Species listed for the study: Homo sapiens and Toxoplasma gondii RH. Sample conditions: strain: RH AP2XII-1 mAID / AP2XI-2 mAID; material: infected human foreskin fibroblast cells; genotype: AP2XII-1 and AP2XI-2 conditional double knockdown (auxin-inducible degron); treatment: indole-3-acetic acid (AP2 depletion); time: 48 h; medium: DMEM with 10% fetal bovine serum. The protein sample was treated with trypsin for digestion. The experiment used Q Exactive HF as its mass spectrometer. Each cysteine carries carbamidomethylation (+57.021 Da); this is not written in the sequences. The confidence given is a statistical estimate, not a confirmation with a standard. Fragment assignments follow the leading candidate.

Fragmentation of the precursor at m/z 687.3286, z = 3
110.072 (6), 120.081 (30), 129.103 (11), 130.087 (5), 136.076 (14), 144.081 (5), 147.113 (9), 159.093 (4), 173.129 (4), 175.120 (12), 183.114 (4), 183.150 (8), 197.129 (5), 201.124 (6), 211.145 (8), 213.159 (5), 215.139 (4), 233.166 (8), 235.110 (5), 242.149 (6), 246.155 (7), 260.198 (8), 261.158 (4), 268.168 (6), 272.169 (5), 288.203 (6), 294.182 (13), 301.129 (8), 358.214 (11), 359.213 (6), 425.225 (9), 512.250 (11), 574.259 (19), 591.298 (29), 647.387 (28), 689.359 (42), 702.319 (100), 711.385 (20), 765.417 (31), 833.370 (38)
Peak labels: 147.113 y1 +K, 294.182 y2 +F, 425.225 y3 +M, 301.129 b2 +HY, 574.259 b5 +TTA, 702.319 b6 +Q, 833.370 b7 +M, 129.103 y1-H2O, 130.087 y1-NH3, 242.149 int. QL, 110.072 imm H, 120.081 imm F, 136.076 imm Y
What it could be: {"HYTTAQMFADEVQLMFK": "90%"}
Molecular formula: C93H138N22O27S2; Calculated mass: 2058.9543 Da; Error: +4.7 ppm; Backbone bonds with an ion: 7 of 16; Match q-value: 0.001; Stretches of unproven order: H1-Y2, T3-A5, F8-L14